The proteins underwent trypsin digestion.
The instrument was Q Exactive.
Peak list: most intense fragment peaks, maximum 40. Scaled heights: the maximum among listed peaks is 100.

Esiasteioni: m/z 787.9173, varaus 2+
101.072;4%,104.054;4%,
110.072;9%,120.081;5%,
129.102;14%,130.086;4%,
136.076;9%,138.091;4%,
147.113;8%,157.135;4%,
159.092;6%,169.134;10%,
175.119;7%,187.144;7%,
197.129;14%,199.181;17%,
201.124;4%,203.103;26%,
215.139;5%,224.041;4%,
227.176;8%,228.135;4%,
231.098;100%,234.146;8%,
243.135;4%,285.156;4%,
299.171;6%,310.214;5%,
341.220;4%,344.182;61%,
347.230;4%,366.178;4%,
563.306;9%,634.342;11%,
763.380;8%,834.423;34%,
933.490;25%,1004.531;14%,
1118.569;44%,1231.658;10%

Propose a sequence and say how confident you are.
TELINAVAEASELSK
Certainty: almost certain

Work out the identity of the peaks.
231.098 is b2, 344.182 is b3, 1118.569 is y11, 834.423 is y8, 203.103 is a2, 933.490 is y9, 199.181 is internal LI-CO, 129.102 is y1-H2O, 1004.531 is y10, 634.342 is y6, 1231.658 is y12, 563.306 is y5, 147.113 is y1, 227.176 is internal LI, 234.146 is y2, 763.380 is y7, 299.171 is internal INA, 215.139 is internal EL-CO, 347.230 is y3, 201.124 is internal LS, 130.086 is y1-NH3, 243.135 is internal EL, 341.220 is internal LIN, 285.156 is internal NAV, 228.135 is internal IN

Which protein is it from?
DNA-binding protein HU 1 (hbs, P08821), residues 4 to 18.

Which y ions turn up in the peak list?
y1, y2, y3, y5, y6, y7, y8, y9, y10, y11 and y12.

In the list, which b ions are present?
b2 and b3.

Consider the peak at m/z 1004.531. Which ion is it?
At m/z 1004.531 the ion is y10, which denotes the last 10 residues (AVAEASELSK), charge 1+.